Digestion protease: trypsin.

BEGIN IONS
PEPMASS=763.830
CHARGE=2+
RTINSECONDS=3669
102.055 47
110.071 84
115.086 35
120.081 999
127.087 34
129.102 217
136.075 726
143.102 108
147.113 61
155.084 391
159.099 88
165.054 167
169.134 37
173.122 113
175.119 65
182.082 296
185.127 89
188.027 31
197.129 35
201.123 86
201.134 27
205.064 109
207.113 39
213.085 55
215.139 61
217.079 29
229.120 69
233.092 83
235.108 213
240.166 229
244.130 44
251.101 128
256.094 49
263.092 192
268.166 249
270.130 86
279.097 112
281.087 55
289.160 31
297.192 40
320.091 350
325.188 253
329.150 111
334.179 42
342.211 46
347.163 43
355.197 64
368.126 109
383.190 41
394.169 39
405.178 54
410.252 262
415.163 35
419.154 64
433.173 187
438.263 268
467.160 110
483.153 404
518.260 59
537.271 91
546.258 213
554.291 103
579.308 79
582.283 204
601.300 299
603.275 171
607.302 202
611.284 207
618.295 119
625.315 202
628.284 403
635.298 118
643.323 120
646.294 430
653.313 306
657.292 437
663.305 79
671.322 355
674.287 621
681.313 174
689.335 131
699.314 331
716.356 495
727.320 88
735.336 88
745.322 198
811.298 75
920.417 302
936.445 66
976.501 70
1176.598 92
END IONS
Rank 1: YDPGIGIYGM(ox)DFY
Certainty: 90%
Could also be: none
Modified residues: oxidation on M10
Cleavages seen: 8 of 12
Precursor neutral mass: 1525.645 Da
Order not shown by the fragments: Y1-D2, P3-G4, Y8-G9, M10-D11
Annotation:
m/z 120.081: Imm-F
m/z 136.075: Imm-Y
m/z 182.082: y1
m/z 251.101: a2
m/z 268.166: internal-PGI
m/z 279.097: b2
m/z 320.091: internal-GM(ox)D
m/z 325.188: internal-PGIG
m/z 329.150: y2
m/z 334.179: internal-GIY
m/z 368.126: internal-YGM(ox)
m/z 383.190: internal-DPGI
m/z 405.178: a4
m/z 415.163: b4-18
m/z 433.173: b4
m/z 467.160: internal-GM(ox)DF
m/z 483.153: internal-YGM(ox)D
m/z 518.260: a5
m/z 546.258: b5
m/z 603.275: b6
m/z 716.356: b7
m/z 811.298: y6
m/z 936.445: b9